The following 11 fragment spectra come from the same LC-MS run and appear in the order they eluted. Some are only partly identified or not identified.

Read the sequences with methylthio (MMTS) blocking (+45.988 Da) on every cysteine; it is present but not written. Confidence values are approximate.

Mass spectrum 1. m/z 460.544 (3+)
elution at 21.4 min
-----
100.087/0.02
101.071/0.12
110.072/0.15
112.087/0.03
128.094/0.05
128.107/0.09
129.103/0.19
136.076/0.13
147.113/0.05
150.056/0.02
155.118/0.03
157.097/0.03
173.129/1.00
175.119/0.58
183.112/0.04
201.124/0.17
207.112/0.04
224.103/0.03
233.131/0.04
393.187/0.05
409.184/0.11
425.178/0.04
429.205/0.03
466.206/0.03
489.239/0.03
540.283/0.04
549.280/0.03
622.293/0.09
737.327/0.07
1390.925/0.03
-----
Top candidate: unidentified
Measured neutral mass: 1378.610 Da

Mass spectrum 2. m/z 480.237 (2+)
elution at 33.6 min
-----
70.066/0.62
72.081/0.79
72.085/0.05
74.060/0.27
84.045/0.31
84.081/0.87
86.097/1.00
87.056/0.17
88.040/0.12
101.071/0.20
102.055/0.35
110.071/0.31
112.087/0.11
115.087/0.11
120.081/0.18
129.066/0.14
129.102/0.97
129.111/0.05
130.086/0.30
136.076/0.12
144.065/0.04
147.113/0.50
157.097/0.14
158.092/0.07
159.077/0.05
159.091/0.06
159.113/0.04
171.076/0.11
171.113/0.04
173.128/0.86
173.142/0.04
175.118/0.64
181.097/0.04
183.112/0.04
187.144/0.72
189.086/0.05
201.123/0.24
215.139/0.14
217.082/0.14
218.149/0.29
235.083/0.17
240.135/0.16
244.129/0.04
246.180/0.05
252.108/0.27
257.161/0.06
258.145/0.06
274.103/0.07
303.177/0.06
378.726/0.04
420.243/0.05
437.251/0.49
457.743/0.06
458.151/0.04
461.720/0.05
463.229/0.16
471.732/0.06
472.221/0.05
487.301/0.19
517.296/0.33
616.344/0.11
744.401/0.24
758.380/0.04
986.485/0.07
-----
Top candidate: unknown
Measured neutral mass: 958.459 Da

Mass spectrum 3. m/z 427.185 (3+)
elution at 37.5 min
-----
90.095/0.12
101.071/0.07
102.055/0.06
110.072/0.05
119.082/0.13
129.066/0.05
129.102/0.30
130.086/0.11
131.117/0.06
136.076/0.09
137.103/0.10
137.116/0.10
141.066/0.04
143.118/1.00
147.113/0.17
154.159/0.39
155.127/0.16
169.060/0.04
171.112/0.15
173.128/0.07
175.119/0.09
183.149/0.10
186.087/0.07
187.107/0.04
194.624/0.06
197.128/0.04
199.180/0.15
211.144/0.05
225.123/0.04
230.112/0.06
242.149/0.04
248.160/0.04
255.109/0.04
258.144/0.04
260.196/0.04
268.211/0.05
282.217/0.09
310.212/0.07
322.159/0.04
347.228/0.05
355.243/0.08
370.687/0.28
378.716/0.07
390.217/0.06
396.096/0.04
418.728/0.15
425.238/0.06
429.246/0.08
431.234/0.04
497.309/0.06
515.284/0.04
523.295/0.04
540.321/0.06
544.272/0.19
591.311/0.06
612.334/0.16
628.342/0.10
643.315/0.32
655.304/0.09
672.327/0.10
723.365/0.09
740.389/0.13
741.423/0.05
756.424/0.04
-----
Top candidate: unidentified
Measured neutral mass: 1278.533 Da

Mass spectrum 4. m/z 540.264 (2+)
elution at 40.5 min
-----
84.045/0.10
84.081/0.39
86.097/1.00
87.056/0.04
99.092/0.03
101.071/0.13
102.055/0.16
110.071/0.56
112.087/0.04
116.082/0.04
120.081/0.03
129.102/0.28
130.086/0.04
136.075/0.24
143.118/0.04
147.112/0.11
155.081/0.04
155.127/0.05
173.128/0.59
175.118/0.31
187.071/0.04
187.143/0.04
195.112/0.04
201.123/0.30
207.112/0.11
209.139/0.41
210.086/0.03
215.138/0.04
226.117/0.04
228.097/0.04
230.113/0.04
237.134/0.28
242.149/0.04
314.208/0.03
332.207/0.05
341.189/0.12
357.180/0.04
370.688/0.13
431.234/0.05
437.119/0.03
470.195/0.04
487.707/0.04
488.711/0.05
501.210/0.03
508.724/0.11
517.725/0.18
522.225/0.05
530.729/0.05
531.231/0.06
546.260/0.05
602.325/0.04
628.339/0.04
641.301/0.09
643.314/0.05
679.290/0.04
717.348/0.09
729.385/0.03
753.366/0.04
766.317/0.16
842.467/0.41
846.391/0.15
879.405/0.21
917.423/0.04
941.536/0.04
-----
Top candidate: SILSSSNDEK
Estimated confidence: tentative
Measured neutral mass: 1078.513 Da
What each peak is: 84.045 = immonium E-H2O, 84.081 = immonium K-NH3, 86.097 = immonium L/I, 87.056 = immonium N, 102.055 = immonium E, 129.102 = y(1)-H2O, 130.086 = y(1)-NH3, 147.112 = y(1), 173.128 = a(2), 201.123 = b(2), 314.208 = b(3), 679.290 = y(6), 766.317 = y(7), 879.405 = y(8)

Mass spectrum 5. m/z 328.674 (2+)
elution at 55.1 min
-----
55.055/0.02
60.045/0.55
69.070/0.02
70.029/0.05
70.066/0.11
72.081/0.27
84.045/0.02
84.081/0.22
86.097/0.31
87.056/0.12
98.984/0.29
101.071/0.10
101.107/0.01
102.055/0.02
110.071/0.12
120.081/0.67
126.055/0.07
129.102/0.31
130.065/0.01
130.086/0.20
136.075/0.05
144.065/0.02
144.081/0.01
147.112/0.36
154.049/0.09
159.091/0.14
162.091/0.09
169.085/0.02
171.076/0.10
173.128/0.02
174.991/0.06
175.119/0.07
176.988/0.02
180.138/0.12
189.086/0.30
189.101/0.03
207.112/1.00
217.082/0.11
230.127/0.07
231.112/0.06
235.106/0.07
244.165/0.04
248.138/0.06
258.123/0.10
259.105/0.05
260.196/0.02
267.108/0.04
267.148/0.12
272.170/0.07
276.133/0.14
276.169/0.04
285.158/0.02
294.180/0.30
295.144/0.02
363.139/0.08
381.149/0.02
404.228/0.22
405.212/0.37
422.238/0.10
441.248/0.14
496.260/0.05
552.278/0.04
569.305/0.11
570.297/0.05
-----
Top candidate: no confident match
Measured neutral mass: 655.333 Da

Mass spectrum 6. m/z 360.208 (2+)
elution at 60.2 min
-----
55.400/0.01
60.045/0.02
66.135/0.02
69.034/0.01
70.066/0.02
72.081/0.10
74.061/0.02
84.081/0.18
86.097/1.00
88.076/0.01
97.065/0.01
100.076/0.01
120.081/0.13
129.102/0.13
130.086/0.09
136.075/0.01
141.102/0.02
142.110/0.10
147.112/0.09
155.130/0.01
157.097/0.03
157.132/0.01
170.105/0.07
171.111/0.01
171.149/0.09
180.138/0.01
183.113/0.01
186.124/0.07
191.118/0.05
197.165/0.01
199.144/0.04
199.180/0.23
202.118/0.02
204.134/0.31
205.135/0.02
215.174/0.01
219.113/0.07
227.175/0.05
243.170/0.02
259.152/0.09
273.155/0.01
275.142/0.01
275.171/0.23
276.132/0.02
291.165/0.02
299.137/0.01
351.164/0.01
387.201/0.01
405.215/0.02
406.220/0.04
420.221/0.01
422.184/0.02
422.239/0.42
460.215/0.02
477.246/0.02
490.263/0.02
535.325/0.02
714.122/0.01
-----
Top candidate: unassigned
Measured neutral mass: 718.401 Da

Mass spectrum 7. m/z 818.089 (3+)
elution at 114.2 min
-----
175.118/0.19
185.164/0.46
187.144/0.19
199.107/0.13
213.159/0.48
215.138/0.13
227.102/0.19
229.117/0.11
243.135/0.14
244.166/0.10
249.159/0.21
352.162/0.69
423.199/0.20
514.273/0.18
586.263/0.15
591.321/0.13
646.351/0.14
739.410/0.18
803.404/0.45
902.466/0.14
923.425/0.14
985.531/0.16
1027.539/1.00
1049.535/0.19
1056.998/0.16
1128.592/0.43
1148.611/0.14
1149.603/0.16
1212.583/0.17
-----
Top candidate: VIEPELEEQSAVTPEANENILK
Estimated confidence: tentative
Measured neutral mass: 2451.245 Da
What each peak is: 185.164 = a(2), 187.144 = y(3)++, 199.107 = internal TP, 213.159 = b(2), 215.138 = internal IE-CO, 227.102 = internal EP, 243.135 = internal IE, 244.166 = y(4)++, 514.273 = y(9)++, 1027.539 = y(9), 1128.592 = y(10)

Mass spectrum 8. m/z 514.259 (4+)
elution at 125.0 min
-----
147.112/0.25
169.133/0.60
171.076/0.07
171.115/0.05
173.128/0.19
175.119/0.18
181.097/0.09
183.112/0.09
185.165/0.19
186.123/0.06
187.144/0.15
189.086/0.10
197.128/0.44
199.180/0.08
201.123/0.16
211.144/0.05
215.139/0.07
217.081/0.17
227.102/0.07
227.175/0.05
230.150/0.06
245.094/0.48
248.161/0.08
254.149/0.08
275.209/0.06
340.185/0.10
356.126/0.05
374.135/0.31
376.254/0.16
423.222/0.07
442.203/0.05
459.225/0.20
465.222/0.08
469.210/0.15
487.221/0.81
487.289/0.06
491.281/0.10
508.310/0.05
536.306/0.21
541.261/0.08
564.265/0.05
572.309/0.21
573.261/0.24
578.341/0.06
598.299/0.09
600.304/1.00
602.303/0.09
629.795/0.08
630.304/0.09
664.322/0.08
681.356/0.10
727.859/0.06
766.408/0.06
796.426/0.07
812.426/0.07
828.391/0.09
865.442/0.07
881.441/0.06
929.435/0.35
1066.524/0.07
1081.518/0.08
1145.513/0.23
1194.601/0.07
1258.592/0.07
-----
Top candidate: not identified
Measured neutral mass: 2053.007 Da

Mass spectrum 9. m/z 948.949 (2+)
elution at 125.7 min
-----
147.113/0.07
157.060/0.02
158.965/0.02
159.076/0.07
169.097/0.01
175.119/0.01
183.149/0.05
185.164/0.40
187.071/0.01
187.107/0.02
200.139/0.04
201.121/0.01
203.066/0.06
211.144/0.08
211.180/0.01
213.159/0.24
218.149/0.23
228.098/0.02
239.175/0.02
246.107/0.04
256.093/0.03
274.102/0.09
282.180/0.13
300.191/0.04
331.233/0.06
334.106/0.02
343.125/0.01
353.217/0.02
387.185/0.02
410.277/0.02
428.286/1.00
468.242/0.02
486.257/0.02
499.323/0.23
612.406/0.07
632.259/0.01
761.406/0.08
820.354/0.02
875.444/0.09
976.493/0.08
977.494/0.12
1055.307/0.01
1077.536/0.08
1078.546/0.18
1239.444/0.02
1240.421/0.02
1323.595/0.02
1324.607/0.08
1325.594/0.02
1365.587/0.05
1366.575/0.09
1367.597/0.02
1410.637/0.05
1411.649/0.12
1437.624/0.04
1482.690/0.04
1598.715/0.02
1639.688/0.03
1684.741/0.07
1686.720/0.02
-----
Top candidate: unidentified
Measured neutral mass: 1895.883 Da

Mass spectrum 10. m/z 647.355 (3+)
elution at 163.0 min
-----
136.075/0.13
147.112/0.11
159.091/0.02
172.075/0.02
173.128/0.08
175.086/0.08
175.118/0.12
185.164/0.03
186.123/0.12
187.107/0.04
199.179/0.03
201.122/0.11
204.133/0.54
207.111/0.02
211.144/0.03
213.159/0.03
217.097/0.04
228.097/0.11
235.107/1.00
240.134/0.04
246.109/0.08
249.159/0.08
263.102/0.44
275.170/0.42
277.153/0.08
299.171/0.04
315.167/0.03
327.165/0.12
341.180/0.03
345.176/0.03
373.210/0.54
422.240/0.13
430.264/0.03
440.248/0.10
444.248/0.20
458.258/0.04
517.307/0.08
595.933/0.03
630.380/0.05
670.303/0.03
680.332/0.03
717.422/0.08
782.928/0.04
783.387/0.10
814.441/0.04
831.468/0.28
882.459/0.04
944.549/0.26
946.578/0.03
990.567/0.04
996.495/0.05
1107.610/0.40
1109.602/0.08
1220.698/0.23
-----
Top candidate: no reliable match
Measured neutral mass: 1939.043 Da

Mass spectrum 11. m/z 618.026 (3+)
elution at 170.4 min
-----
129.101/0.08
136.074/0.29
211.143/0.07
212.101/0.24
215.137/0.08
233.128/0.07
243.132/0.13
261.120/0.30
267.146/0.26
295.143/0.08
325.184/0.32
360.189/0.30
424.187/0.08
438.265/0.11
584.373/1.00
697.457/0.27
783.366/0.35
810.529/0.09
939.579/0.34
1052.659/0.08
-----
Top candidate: no confident match
Measured neutral mass: 1851.056 Da

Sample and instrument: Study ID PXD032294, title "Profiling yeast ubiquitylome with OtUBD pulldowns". Sample from Saccharomyces cerevisiae. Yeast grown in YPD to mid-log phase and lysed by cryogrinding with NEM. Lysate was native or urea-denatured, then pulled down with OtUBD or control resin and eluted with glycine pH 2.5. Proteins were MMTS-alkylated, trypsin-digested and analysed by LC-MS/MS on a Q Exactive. Recorded for this sample: material: whole cell lysate, affinity pulldown eluate; medium: YPD; time: mid-exponential phase. The protease used was trypsin. Analysis was carried out on Q Exactive.